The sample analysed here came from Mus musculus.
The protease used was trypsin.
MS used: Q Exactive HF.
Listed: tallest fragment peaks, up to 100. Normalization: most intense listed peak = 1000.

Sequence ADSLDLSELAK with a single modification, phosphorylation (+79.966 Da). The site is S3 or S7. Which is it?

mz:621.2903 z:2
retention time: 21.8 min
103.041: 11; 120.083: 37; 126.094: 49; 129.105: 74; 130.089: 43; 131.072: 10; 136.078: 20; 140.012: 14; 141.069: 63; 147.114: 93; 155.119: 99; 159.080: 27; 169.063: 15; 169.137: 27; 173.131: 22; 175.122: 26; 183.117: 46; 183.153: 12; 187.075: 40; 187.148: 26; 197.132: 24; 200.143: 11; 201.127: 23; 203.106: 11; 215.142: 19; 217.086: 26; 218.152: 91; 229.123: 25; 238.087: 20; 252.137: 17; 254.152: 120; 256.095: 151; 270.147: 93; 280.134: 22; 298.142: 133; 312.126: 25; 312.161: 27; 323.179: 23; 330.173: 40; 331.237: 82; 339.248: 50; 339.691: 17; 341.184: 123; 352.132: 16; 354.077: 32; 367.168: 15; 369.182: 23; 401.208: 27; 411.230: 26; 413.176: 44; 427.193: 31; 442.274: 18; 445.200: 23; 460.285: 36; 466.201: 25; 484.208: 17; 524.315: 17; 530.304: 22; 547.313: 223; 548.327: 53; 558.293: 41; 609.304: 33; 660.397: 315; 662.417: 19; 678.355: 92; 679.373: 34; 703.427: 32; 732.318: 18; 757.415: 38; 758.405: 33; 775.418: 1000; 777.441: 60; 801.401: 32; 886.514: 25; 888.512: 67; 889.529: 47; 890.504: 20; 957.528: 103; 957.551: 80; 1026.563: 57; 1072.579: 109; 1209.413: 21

Judged by y5 at 547.313, y6 at 660.397 and y7 at 775.418, the fit is to S3 and not to S7. The modification is located at S3, i.e. ADS[+79.9663]LDLSELAK.

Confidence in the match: 99%
What each peak is:
129.105 → y1-H2O
130.089 → y1-NH3
147.114 → y1
159.080 → a2
169.063 → b2-H2O
187.075 → b2
200.143 → y2-H2O
201.127 → y2-NH3
217.086 → internal-SE
218.152 → y2
256.095 → b3-H3PO4
331.237 → y3
354.077 → b3
369.182 → b4-H3PO4
401.208 → internal-SELA
442.274 → y4-H2O
445.200 → internal-DLSE
460.285 → y4
484.208 → b5-H3PO4
547.313 → y5
660.397 → y6
757.415 → y7-H2O
758.405 → y7-NH3
775.418 → y7
888.512 → y8
957.528 → y9-H3PO4